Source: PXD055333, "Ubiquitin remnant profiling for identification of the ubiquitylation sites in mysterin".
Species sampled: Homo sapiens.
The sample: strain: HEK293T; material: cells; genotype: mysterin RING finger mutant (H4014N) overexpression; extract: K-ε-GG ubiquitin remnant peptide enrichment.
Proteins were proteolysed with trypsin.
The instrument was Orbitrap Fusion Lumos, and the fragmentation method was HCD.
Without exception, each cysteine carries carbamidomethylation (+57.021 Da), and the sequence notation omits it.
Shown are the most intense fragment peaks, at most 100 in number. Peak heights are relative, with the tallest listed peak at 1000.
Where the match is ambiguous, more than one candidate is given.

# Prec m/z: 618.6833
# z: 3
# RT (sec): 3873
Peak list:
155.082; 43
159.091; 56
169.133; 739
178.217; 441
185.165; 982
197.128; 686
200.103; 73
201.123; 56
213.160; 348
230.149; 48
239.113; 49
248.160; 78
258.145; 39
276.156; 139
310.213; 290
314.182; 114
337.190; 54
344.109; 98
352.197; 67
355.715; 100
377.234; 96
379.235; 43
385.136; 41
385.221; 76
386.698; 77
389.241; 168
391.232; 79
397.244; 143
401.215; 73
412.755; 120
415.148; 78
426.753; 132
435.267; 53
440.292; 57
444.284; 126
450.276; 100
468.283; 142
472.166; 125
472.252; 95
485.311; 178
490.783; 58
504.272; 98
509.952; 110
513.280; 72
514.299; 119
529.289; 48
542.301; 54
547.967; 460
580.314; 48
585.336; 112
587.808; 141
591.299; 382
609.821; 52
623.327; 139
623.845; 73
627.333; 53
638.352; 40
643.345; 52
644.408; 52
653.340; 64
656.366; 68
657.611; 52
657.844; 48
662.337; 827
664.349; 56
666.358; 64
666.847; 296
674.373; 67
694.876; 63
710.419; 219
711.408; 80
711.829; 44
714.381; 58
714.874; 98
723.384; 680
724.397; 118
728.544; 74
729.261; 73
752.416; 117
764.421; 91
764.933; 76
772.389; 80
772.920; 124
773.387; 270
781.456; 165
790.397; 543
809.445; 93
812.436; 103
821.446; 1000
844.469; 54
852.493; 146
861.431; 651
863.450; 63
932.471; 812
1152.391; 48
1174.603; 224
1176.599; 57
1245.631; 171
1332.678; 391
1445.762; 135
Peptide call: LVPVLSAK(gg)AAQASDLEK
How sure: 0.99
Molecular formula: C81H140N22O27
Mass error: +1.2 ppm
Explained intensity: 70%
Cleavages seen: 14 of 16
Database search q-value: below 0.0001
Measured neutral mass: 1853.028 Da
Peak assignments: {"y2": 276.156, "y3": 389.241, "y4": 504.272, "y5": 591.299, "y6": 662.337, "y7": 790.397, "y8": 861.431, "y9": 932.471, "y10": 1174.603, "y10(2+)": 587.808, "y11(2+)": 623.327, "y12": 1332.678, "y12(2+)": 666.847, "y13": 1445.762, "y13(2+)": 723.384, "y14(2+)": 772.920, "y15(2+)": 821.446, "y15(3+)": 547.967, "b2": 213.160, "b3": 310.213, "y2-H2O": 258.145, "y7-H2O": 772.389, "y7-H2O(2+)": 386.698, "y12-H2O(2+)": 657.844, "y13-H2O(2+)": 714.381, "y13-NH3(2+)": 714.874, "y15-H2O(2+)": 812.436, "b14-H2O(2+)": 724.397, "a2": 185.165, "internal VP-CO": 169.133, "internal VP": 197.128, "internal AQ": 200.103, "internal LS": 201.123, "internal AK(gg)": 314.182, "internal AK(gg)A": 385.221, "internal PVLS": 397.244, "internal SAK(gg)": 401.215, "internal PVLSA": 468.283, "internal SAK(gg)A": 472.252, "internal K(gg)AAQ": 513.280, "internal LSAK(gg)": 514.299, "internal PVLSAK(gg)": 710.419}